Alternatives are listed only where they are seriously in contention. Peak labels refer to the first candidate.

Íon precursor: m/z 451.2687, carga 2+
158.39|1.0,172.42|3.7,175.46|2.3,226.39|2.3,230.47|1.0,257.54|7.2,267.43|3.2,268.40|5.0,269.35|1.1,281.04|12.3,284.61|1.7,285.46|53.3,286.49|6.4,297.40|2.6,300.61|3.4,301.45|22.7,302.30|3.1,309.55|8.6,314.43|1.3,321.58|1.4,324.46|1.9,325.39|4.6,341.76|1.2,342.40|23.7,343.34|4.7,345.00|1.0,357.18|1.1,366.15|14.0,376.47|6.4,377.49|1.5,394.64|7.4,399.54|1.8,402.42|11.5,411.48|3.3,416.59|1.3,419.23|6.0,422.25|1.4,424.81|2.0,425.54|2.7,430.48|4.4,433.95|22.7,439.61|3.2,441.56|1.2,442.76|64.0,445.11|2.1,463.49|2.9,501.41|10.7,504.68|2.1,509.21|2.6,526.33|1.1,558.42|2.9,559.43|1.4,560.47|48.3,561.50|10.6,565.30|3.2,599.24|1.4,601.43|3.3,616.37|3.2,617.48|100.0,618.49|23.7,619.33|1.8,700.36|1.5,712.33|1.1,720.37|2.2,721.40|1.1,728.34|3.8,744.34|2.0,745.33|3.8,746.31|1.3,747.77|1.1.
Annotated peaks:
172.42: b2
267.43: b3-H2O
268.40: b3-NH3
285.46: b3
309.55: y4^2
325.39: b4-NH3
342.40: b4
366.15: y5^2
376.47: y1
377.49: y1 M+1
442.76: precursor-H2O^2
463.49: y2
560.47: y3
561.50: y3 M+1
617.48: y4
618.49: y4 M+1
Assignment: NGLGPSK[+229.1629] (confident, 99%)
Mods: a TMT 6/10/11-plex tag on K7 | Molecular formula: C36[13C]4H69N10[15N]O12 | Cleavages seen: 5 of 6 | Measured neutral mass: 900.523 Da

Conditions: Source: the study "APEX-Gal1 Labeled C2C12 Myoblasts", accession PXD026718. Species: Mus musculus. Experimental condition: strain: C2C12; material: myoblast cells; treatment: APEX-galectin-1 proximity labeling; extract: streptavidin enrichment of biotinylated proteins. Digested with trypsin. Acquisition details: instrument Orbitrap Fusion, fragmentation CID. Fragment masses are of low resolution, good to about 0.5 m/z.